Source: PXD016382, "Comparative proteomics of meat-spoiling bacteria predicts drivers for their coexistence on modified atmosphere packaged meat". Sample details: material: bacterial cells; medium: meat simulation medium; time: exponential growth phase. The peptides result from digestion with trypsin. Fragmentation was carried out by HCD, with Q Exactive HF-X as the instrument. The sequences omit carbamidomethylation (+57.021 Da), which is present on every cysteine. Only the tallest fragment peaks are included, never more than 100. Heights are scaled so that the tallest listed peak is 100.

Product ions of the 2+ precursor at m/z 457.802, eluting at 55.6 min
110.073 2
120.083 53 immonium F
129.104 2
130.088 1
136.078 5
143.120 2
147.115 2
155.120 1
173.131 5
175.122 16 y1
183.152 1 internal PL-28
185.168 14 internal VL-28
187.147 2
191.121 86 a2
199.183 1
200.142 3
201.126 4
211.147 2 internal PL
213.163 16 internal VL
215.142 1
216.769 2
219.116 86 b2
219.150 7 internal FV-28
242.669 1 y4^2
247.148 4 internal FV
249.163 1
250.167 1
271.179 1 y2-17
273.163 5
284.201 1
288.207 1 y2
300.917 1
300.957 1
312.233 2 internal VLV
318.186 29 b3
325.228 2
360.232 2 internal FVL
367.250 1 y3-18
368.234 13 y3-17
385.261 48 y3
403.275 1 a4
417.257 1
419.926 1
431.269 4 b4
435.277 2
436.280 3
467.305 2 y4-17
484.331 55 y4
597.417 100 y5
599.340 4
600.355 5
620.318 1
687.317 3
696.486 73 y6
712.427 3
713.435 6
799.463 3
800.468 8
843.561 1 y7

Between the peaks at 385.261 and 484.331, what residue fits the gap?
Observed 99.070, residue mass 99.068, matched to valine (V).

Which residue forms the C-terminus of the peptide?
R, that is, arginine.

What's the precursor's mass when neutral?
913.589 Da, which is the difference m/z − 1.00728 multiplied by 2.

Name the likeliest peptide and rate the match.
  AFVLVPLR (firm)